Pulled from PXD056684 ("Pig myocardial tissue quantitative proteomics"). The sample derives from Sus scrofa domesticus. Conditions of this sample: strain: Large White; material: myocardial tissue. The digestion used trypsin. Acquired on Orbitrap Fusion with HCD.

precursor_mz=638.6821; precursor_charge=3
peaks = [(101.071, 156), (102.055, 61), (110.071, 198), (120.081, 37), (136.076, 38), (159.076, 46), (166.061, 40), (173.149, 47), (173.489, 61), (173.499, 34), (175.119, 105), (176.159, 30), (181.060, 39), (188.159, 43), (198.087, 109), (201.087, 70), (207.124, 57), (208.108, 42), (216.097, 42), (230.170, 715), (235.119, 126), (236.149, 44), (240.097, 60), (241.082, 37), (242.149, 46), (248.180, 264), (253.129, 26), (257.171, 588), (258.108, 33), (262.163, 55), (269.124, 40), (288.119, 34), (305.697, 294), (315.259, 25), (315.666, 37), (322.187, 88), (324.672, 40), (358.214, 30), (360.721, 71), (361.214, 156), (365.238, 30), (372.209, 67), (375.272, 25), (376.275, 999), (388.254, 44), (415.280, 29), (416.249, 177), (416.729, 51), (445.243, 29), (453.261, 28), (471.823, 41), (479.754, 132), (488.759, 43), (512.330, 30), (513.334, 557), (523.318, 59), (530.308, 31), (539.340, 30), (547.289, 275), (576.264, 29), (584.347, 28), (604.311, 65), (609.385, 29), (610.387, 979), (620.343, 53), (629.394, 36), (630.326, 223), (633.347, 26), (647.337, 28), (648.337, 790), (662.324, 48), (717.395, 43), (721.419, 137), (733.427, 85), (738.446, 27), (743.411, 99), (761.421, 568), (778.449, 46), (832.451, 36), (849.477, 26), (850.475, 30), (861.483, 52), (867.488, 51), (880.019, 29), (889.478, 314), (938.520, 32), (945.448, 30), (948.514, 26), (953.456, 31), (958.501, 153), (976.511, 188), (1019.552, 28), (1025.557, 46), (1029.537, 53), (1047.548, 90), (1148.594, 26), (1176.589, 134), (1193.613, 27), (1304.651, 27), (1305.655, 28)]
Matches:
  (tmt)-WMTIQSAEQPHK(tmt) 99%
PTMs: a TMT 6/10/11-plex tag on the N-terminus and a TMT 6/10/11-plex tag on K12; Theoretical neutral mass: 1913.0235 Da; Mass error: +0.5 ppm; Intensity explained: 79%; Protein match: NADH dehydrogenase [ubiquinone] iron-sulfur protein 5 (NDUFS5, A0A4X1VX77); Protein's organism: Sus scrofa; Precursor neutral mass: 1913.024 Da
Fragment ions: 101.07 imm(Q); 102.06 imm(E); 110.07 imm(H); 159.08 internal SA; 198.09 internal QS-18; 201.09 internal AE; 207.12 internal PH-28; 216.10 internal QS; 230.17 cleaved tag; 235.12 internal PH; 240.10 internal EQ-18; 242.15 internal IQ; 257.17 y2^2; 258.11 internal EQ; 288.12 internal SAE; 305.70 y3^2; 361.21 y4-17^2; 376.28 y1; 388.25 a1; 416.25 b1; 513.33 y2; 547.29 b2; 610.39 y3; 620.34 a3; 630.33 b3-18; 648.34 b3; 721.42 y4-17; 733.43 a4; 738.45 y4; 743.41 b4-18; 761.42 b4; 849.48 y5-18; 861.48 a5; 867.49 y5; 889.48 b5; 938.52 y6; 948.51 a6; 958.50 b6-18; 976.51 b6; 1019.55 a7; 1025.56 y7; 1029.54 b7-18; 1047.55 b7; 1148.59 a8; 1176.59 b8; 1304.65 b9; 1305.66 b9+i